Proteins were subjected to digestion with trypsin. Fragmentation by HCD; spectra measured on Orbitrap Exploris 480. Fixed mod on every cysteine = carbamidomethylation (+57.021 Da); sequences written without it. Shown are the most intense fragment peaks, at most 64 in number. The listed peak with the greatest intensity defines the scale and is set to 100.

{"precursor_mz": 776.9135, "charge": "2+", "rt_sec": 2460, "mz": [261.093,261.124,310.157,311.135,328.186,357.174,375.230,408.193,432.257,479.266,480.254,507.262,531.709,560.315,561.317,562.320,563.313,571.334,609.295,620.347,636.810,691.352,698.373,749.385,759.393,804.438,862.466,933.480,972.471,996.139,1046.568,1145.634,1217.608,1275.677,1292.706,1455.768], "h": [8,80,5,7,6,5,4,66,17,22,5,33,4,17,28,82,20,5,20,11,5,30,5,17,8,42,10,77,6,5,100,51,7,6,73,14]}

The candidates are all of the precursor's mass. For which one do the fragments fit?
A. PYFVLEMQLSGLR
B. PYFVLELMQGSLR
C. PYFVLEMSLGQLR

Answer: B

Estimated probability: 99%
Matched peaks:
y9: 1046.568
b2: 261.124
y8: 933.480
y11: 1292.706
b3: 408.193
y10: 1145.634
y7: 804.438
b4: 507.262
y6: 691.352
a4: 479.266
b6: 749.385
y4: 432.257
y5: 560.315
y12: 1455.768
b5: 620.347
b7: 862.466
y11-NH3: 1275.677
y3: 375.230